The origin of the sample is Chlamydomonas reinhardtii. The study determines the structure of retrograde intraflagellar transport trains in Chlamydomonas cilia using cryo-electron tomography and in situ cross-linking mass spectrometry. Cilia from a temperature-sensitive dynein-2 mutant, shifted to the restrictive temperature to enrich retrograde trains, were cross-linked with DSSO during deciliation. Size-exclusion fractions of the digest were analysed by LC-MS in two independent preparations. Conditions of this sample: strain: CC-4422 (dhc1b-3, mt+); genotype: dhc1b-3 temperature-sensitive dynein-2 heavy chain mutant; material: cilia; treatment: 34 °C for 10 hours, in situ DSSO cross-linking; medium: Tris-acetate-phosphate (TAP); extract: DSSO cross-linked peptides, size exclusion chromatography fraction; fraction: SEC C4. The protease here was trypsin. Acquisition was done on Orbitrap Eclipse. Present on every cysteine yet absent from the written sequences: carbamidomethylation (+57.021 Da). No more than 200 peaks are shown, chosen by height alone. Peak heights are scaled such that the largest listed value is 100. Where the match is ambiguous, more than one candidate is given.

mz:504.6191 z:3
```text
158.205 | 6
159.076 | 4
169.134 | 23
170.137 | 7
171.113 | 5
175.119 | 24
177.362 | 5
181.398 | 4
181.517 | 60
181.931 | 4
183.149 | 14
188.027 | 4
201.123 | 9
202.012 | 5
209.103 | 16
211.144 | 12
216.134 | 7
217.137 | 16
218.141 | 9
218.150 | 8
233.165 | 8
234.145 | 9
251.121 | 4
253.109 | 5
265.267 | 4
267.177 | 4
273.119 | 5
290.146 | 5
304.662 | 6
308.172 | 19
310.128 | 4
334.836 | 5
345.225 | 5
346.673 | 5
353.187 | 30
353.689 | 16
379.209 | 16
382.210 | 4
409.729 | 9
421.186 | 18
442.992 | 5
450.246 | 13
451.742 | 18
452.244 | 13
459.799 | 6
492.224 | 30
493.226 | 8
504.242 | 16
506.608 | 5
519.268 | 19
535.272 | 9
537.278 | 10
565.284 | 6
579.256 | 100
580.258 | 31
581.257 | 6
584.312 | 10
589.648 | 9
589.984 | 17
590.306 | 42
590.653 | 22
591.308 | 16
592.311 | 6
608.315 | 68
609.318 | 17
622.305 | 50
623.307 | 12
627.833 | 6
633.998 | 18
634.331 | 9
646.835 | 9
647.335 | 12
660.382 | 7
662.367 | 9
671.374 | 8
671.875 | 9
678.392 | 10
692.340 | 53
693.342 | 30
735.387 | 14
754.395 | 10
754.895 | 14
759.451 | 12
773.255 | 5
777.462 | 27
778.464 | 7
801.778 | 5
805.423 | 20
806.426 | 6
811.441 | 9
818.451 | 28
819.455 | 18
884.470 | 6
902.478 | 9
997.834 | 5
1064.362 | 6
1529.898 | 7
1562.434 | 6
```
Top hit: GLGLHVTVISTSEAK (fairly high)
Modified residues: none; Molecular formula: C66H114N18O22; Monoisotopic mass: 1510.8355 Da; Error: -0.0 ppm; Intensity explained: 15%; Bonds covered: 6 of 14; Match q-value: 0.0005; Observed mass: 1510.835 Da
Annotated peaks: b2 at 171.11, y2-NH3 at 201.12, y4-NH3++ at 209.10, y2 at 218.15, y5 at 535.27, y6 at 622.31, y6 M+1 at 623.31, b7-H2O at 660.38, y13-H2O++ at 662.37, y13++ at 671.37, y13++ M+1 at 671.88, b7 at 678.39, y7 at 735.39, b8-H2O at 759.45, b8 at 777.46, b8 M+1 at 778.46